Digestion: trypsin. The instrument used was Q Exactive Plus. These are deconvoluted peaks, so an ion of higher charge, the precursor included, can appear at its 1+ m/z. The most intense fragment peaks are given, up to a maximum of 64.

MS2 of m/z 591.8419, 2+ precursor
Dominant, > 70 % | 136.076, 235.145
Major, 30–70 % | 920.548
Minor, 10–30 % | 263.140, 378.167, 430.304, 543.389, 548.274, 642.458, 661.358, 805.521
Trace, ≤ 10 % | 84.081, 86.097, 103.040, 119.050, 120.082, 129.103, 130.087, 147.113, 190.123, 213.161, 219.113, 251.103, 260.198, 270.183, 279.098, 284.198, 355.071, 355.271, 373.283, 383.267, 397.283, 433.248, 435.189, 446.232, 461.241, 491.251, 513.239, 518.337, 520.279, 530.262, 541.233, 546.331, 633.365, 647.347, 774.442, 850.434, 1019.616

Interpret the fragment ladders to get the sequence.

Precursor at m/z 591.8419 and 2+, hence neutral mass 1181.669 Da.

Stepping through the y ions from the C-terminus, beginning from water plus a proton (19.018):
y1 147.113: +128.095 = K
y2 260.198: +113.085 = L/I
y3 373.283: +113.085 = L/I
y4 430.304: +57.021 = G
y5 543.389: +113.085 = L/I
y6 642.458: +99.069 = V
y7 805.521: +163.063 = Y
y8 920.548: +115.027 = D
y9 1019.616: +99.068 = V
Whole peptide (MH+) minus the last y ion: 163.06 = Y

b ladder, read from the N-terminal end, beginning with a proton (1.007):
b2 263.140: +262.133 = a gap that fits V + Y (order open)
b3 378.167: +115.027 = D
b4 541.233: +163.066 = Y

We match the spectrum to YVDYVLGIIK, calculated mass 1181.670 Da. Caveat: nothing in these steps tells L from I.

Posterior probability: 0.99
What each peak is: 147.113 -> y1+, 260.198 -> y2+, 373.283 -> y3+, 430.304 -> y4+, 543.389 -> y5+, 642.458 -> y6+, 805.521 -> y7+, 920.548 -> y8+, 1019.616 -> y9+, 263.140 -> b2+, 378.167 -> b3+, 541.233 -> b4+, 129.103 -> y1-H2O+, 130.087 -> y1-NH3+, 355.271 -> y3-H2O+, 235.145 -> a2+, 513.239 -> a4+, 213.161 -> internal VL, 251.103 -> internal DY-CO, 270.183 -> internal VLG, 279.098 -> internal DY, 284.198 -> internal LGI, 383.267 -> internal VLGI, 397.283 -> internal LGII, 433.248 -> internal YVLG, 491.251 -> internal DYVL, 84.081 -> imm. K-NH3, 86.097 -> imm. L/I, 136.076 -> imm. Y